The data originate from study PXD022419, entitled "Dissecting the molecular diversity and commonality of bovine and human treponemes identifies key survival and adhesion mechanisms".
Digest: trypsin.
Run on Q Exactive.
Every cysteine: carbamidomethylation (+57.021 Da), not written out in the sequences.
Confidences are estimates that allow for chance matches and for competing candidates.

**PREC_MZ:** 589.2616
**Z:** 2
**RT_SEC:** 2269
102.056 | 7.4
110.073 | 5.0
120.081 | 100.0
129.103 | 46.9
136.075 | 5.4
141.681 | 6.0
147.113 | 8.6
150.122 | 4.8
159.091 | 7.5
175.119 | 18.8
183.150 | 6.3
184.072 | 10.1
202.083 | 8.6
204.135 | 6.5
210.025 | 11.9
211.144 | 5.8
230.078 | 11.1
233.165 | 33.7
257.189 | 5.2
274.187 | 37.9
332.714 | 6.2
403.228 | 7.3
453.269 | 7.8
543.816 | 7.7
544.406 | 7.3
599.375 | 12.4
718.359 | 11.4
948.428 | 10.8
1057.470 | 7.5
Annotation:
ion	m/z
immonium E	102.06
immonium W	159.09
y1	175.12
a2	202.08
b2	230.08
y2	274.19
y3	403.23
y5	718.36
y7	948.43
First choice: NDTEEWEVR, probability 99%
Mods: none
Elemental formula: C49H72N14O20
Calculated mass: 1176.5047 Da
Error: +3.3 ppm
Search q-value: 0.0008
Protein match: Uncharacterized protein (HMPREF9195_01543, A0AA87TEK3)
Residues: 165-173
Precursor neutral mass: 1176.509 Da
Order not shown by the fragments: N1-D2, T3-E4, E5-W6